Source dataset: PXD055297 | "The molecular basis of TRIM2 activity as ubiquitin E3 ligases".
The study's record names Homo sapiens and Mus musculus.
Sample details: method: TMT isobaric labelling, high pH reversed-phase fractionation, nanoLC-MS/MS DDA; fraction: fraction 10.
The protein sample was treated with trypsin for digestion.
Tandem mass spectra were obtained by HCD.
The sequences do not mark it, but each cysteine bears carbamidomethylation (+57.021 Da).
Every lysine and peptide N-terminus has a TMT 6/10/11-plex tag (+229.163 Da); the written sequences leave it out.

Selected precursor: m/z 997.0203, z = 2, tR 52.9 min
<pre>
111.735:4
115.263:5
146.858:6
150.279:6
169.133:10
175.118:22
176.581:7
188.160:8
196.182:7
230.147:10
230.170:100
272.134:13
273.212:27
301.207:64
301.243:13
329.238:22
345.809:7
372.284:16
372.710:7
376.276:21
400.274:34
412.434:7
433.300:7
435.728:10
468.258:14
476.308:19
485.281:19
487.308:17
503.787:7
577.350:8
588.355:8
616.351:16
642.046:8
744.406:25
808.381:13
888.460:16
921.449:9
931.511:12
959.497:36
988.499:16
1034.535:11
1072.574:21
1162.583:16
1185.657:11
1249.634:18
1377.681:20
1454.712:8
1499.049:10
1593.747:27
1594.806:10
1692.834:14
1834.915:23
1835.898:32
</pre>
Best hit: AVSEQSGAIIYCPVNR
Estimated probability: 99%
Runners-up: none close
Calculated mass: 1992.0302 Da
Mass error: -2.1 ppm
Order taken from the database: Y11-C12, P13-N15
Matched peaks:
| m/z | ion |
|---|---|
| 175.118 | y1 |
| 485.281 | y4 |
| 808.381 | y6 |
| 921.449 | y7 |
| 1034.535 | y8 |
| 1162.583 | y10 |
| 1249.634 | y11 |
| 1377.681 | y12 |
| 1593.747 | y14 |
| 1692.834 | y15 |
| 301.207 | b1 |
| 400.274 | b2 |
| 487.308 | b3 |
| 616.351 | b4 |
| 744.406 | b5 |
| 888.460 | b7 |
| 959.497 | b8 |
| 1072.574 | b9 |
| 1185.657 | b10 |
| 272.134 | y2-NH3 |
| 468.258 | y4-NH3 |
| 273.212 | a1 |
| 372.284 | a2 |
| 588.355 | a4 |
| 988.499 | parent-NH3^2 |
| 230.170 | tag ion |